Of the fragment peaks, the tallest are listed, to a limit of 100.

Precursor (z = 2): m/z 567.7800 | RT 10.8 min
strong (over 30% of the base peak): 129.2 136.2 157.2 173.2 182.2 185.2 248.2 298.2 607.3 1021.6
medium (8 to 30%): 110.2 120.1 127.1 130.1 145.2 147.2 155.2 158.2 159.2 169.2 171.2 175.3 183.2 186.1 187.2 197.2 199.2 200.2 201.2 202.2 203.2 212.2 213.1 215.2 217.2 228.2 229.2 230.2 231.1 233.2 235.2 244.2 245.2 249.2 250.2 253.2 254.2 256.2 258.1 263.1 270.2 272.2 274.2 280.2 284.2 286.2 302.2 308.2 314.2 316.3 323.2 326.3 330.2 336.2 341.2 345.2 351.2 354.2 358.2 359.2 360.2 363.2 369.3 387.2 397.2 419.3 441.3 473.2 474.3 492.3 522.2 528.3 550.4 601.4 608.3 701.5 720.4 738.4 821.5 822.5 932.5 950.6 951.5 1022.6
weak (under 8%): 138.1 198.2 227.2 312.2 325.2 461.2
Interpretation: IAETLDEDTK (confidence 99%)
Formula: C47H79N11O21; Calculated monoisotopic mass: 1133.5452 Da; Precursor error: +0.2 ppm; Cleavages seen: 9 of 9; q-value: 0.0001; Precursor neutral mass: 1133.545 Da
Matched peaks:
b_2: 185.2
a_2: 157.2
y_2: 248.2
y_5: 607.3
y_1-H2O: 129.2
y_9: 1021.6
y_8: 950.6
y_1: 147.2
y_4: 492.3
y_7: 821.5
y_6: 720.4
y_3: 363.2
y_9 13C: 1022.6
y_8 13C: 951.5
b_4-H2O: 397.2
a_3: 286.2
b_3: 314.2
y_4-H2O: 474.3
y_5 13C: 608.3
y_7 13C: 822.5
y_3-H2O: 345.2
b_5: 528.3

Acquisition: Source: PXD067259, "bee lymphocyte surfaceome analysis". Source species: Apis mellifera. Sample details: material: hemocytes; extract: cell-surface tryptic shaving peptides. Proteins were cut into peptides with trypsin. How were the spectra acquired? On Orbitrap Exploris 240, using HCD. Fragment tolerance: 0.5 m/z.